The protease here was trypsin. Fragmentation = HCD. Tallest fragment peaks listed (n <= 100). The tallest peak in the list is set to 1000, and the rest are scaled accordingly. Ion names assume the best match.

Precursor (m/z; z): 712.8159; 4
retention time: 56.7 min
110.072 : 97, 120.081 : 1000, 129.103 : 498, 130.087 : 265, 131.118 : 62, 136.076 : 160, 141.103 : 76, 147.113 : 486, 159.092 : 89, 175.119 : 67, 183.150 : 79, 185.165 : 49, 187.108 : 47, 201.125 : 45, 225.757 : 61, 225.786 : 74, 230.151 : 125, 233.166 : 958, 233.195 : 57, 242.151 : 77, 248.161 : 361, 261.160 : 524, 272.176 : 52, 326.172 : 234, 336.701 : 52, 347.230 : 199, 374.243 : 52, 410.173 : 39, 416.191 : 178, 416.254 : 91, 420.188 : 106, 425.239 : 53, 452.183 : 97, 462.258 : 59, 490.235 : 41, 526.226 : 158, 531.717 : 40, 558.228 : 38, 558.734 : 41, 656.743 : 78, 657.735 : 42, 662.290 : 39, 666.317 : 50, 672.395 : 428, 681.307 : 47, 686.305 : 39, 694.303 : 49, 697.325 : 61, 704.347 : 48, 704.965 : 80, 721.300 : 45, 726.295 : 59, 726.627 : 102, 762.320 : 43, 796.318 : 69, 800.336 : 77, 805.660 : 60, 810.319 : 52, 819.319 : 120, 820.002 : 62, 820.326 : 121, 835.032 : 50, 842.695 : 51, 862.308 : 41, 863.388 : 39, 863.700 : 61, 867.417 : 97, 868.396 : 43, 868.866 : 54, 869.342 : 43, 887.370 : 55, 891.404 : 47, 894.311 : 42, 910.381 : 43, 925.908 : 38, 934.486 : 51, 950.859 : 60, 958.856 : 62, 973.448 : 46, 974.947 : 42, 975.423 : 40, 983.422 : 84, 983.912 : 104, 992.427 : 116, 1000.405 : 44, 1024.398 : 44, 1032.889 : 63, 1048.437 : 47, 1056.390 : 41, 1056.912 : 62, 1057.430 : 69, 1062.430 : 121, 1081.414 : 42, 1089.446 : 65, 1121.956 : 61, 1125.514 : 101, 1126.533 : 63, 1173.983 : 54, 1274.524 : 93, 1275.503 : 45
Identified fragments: y1 147.113, y2 248.161, y3 347.230, y4 462.258, y6 672.395, y6++ 336.701, y8 934.486, y14++ 867.417, y16++ 973.448, y19++ 1173.983, b2 261.160, b3 374.243, b8 1000.405, b17+++ 726.295, y1-H2O 129.103, y1-NH3 130.087, y2-H2O 230.151, a2 233.166, internal VT 201.125, internal IQ 242.151, internal DPL 326.172, internal FDF 410.173, internal PLDV 425.239, internal IQTM[Oxidation] 490.235, imm H 110.072, imm F 120.081, b17+++ M+1 726.627
Matches: {"LFIQTM[Oxidation]DPDHEDRFDFDPLDVTK + a calcium ion in place of two protons (+37.947 Da) (site open)": 0.80, "IFIQTM[Oxidation]DPDHEDRFDFDPLDVTK with a calcium ion in place of two protons (+37.947 Da); the site is not settled": 0.10}
Leucine and isoleucine cannot be told apart here.
Neutral mass: 2847.234 Da